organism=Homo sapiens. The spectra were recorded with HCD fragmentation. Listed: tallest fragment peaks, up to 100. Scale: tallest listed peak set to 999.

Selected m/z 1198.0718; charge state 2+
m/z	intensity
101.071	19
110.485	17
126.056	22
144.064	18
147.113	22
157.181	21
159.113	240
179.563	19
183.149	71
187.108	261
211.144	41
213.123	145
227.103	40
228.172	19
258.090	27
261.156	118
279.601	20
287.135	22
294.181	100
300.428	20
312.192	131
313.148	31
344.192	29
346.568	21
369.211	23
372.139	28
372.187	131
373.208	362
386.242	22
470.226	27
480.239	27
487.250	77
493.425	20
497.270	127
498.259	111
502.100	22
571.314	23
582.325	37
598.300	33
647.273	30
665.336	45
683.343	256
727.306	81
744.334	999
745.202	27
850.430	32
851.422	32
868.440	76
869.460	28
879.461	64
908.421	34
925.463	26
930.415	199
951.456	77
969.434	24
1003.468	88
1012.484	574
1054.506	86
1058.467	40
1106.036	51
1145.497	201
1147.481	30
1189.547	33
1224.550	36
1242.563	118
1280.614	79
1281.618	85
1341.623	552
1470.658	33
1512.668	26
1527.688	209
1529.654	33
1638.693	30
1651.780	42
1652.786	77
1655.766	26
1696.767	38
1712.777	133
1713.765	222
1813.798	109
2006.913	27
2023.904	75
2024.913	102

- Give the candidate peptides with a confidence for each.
  SVGQPLTGQGEPVSQWPC[Carbamidomethyl]NPEK (confidence 0.99)

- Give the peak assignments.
  imm. Q	101.071
y1	147.113
a2	159.113
internal PL-CO	183.149
b2	187.108
internal PL	211.144
internal EP	227.103
internal PC[Carbamidomethyl]	258.090
internal TGQ	287.135
internal PLT-H2O	294.181
internal PLT	312.192
a4	344.192
internal PLTG	369.211
b4	372.187
y3	373.208
y4-NH3	470.226
y4	487.250
internal PLTGQ	497.270
b6	582.325
internal PVSQW	598.300
y5	647.273
y6-NH3	727.306
y6	744.334
b9-H2O	850.430
b9-NH3	851.422
b9	868.440
b10	925.463
y7	930.415
y18-H2O++	1003.468
y18++	1012.484
b11	1054.506
y8	1058.467
y9	1145.497
precursor-NH3++	1189.547
y11	1341.623
y12	1470.658
y13	1527.688
y14-NH3	1638.693
b16	1651.780
b16 isotope	1652.786
y14	1655.766
y15	1712.777
y16	1813.798
y18-NH3	2006.913

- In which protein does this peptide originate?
  Phosphoenolpyruvate carboxykinase [GTP], mitochondrial (PCK2, Q16822), residues 213 to 234.

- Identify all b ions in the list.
  b2, b4, b6, b9, b10, b11 and b16.

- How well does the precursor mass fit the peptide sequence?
  The calculated m/z equals 1198.0710; accordingly, the error equals +0.7 ppm.